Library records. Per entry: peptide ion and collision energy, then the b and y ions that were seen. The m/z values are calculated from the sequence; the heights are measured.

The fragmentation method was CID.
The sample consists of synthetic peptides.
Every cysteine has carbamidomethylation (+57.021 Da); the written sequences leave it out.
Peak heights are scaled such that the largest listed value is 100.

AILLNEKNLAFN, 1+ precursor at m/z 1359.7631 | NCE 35
1227.710/100 (b11)
1080.641/60 (b10)
1009.604/57 (b9)
896.520/30 (b8)
654.382/11 (b6)
782.477/11 (b7)
1062.558/11 (y9)
1175.642/11 (y10)
706.388/9 (y6)
949.474/8 (y8)
835.431/6 (y7)
525.340/2 (b5)
411.297/1 (b4)

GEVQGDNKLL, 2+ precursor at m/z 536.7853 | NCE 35
471.220/100 (b5)
941.469/52 (b9)
659.372/26 (y6)
828.385/24 (b8)
443.753/16 (y8(2+))
414.696/14 (b8(2+))
787.431/12 (y7)
245.186/8 (y2)
286.140/8 (b3)
414.198/6 (b4)
187.071/4 (b2)
394.219/4 (y7(2+))
487.324/4 (y4)
373.281/3 (y3)
586.247/3 (b6)
602.351/3 (y5)
700.290/3 (b7)
886.499/3 (y8)
508.275/1 (y9(2+))

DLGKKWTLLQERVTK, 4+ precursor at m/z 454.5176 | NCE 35
529.651/100 (y13(3+))
556.986/13 (b14(3+))
493.803/10 (y8(2+))
437.261/9 (y7(2+))
701.414/9 (y11(2+))
544.327/8 (y9(2+))
567.345/7 (y14(3+))
637.367/5 (y10(2+))
229.118/3 (b2)
510.644/3 (y12(3+))
542.330/3 (b5)
415.232/2 (b7(2+))
438.247/2 (b11(3+))
467.945/2 (y11(3+))
632.373/2 (y5)
760.431/2 (y6)
364.708/1 (b6(2+))
380.719/1 (y6(2+))
414.235/1 (b4)
471.774/1 (b8(2+))
490.281/1 (b12(3+))
503.330/1 (y4)

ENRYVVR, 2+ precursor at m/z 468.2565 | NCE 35
403.735/100 (y6(2+))
175.119/13 (y1)
761.394/13 (b6)
536.319/8 (y4)
373.256/6 (y3)
274.187/5 (y2)
662.326/4 (b5)
381.201/2 (b6(2+))
400.194/2 (b3)
346.714/1 (y5(2+))

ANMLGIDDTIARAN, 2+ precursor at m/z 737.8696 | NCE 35
1045.527/100 (y10)
875.422/66 (y8)
431.236/40 (y4)
645.368/37 (y6)
988.506/19 (y9)
1158.611/19 (y11)
760.395/17 (y7)
1044.503/16 (b10)
600.317/13 (b6)
715.344/13 (b7)
317.128/12 (b3)
360.199/12 (y3)
544.320/12 (y5)
430.212/10 (b4)
671.843/9 (b13(2+))
636.324/8 (b12(2+))
1115.540/8 (b11)
579.809/7 (y11(2+))
931.419/7 (b9)
487.233/6 (b5)
702.351/6 (y13(2+))
830.371/4 (b8)
380.701/2 (y7(2+))
1271.641/2 (b12)
1289.652/2 (y12)

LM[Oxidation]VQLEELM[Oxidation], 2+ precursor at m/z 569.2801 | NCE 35
537.222/100 (y4)
972.507/54 (b8)
730.380/51 (b6)
408.180/31 (y3)
279.137/29 (y2)
601.338/26 (b5)
859.423/26 (b7)
166.053/17 (y1)
488.254/14 (b4)
261.127/9 (b2)
650.307/9 (y5)
778.365/9 (y6)
360.195/3 (b3)
877.434/3 (y7)

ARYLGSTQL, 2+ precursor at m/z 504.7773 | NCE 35
439.230/100 (b8(2+))
877.453/31 (b8)
749.394/29 (b7)
648.346/27 (b6)
361.208/15 (y3)
561.314/14 (b5)
391.209/13 (b3)
260.160/10 (y2)
375.201/10 (b7(2+))
448.240/8 (y4)
781.409/7 (y7)
228.146/6 (b2)
618.346/6 (y6)
469.259/5 (y8(2+))
504.293/2 (b4)

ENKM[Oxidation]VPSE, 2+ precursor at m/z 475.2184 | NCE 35
332.145/100 (y3)
401.692/32 (b7(2+))
618.292/28 (b5)
235.092/16 (y2)
431.214/12 (y4)
706.344/8 (y6)
802.376/8 (b7)
578.249/4 (y5)

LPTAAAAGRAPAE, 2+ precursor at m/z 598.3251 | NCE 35
742.384/100 (y8)
671.347/94 (y7)
525.303/73 (b6)
541.783/61 (y12(2+))
813.421/58 (y9)
880.500/57 (b10)
316.150/34 (y3)
884.458/24 (y10)
809.463/23 (b9)
985.506/23 (y11)
454.266/22 (b5)
387.187/17 (y4)
543.289/15 (y5)
383.229/10 (b4)
489.280/8 (b11(2+))
312.192/7 (b3)
440.754/7 (b10(2+))
493.257/6 (y11(2+))
211.144/5 (b2)
653.362/5 (b8)
1048.590/4 (b12)
219.098/2 (y2)
405.235/2 (b9(2+))
407.214/2 (y9(2+))
442.733/2 (y10(2+))
1082.559/2 (y12)
600.310/1 (y6)

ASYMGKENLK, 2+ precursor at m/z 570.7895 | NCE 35
491.755/100 (y8(2+))
688.399/91 (y6)
535.271/60 (y9(2+))
819.439/49 (y7)
994.466/25 (b9)
410.223/19 (y7(2+))
503.282/19 (y4)
322.140/13 (b3)
631.377/13 (y5)
374.240/11 (y3)
982.503/11 (y8)
453.180/8 (b4)
767.339/8 (b7)
881.382/8 (b8)
497.737/6 (b9(2+))
510.202/6 (b5)
260.197/4 (y2)
441.195/4 (b8(2+))
638.297/4 (b6)
344.703/2 (y6(2+))

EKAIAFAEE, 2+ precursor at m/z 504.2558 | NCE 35
495.209/100 (y4)
566.246/60 (y5)
348.140/57 (y3)
442.266/23 (b4)
660.372/23 (b6)
860.451/21 (b8)
731.409/12 (b7)
277.103/10 (y2)
750.367/9 (y7)
148.060/6 (y1)
430.729/6 (b8(2+))
513.303/6 (b5)
679.330/5 (y6)
258.145/4 (b2)
329.182/4 (b3)
330.689/3 (b6(2+))
366.208/3 (b7(2+))
439.735/2 (y8(2+))
878.462/1 (y8)

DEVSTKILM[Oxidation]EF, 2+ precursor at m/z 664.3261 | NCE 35
581.787/100 (b10(2+))
886.488/70 (b8)
984.507/63 (y8)
442.164/57 (y3)
1033.523/56 (b9)
245.077/31 (b2)
344.145/24 (b3)
773.404/23 (b7)
555.248/21 (y4)
897.475/18 (y7)
1083.575/18 (y9)
1162.566/18 (b10)
796.427/17 (y6)
542.291/15 (y9(2+))
295.129/13 (y2)
517.265/10 (b9(2+))
431.177/9 (b4)
532.225/9 (b5)

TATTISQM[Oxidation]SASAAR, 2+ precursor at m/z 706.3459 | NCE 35
924.420/100 (y9)
620.304/39 (y12(2+))
837.388/21 (y8)
404.225/17 (y4)
562.294/16 (y6)
1037.504/13 (y10)
488.271/9 (b5)
569.780/8 (y11(2+))
1138.552/7 (y11)
475.262/6 (y5)
246.156/5 (y2)
317.193/5 (y3)
519.256/5 (y10(2+))
1008.467/5 (b10)
850.398/4 (b8)
1095.499/4 (b11)
1237.573/4 (b13)
575.304/3 (b6)
375.187/2 (b4)
937.430/2 (b9)
1166.536/2 (b12)
1239.600/2 (y12)
274.140/1 (b3)
462.714/1 (y9(2+))
655.822/1 (y13(2+))

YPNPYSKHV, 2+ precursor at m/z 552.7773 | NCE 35
471.246/100 (y8(2+))
494.238/82 (b8(2+))
730.388/67 (y6)
850.409/57 (b7)
422.719/56 (y7(2+))
255.145/43 (y2)
844.431/29 (y7)
261.123/22 (b2)
375.166/20 (b3)
365.698/12 (y6(2+))
470.272/10 (y4)
472.219/6 (b4)
633.336/6 (y5)
317.171/5 (y5(2+))
235.640/3 (y4(2+))
635.282/3 (b5)
722.314/3 (b6)
941.484/3 (y8)
383.240/2 (y3)
425.708/2 (b7(2+))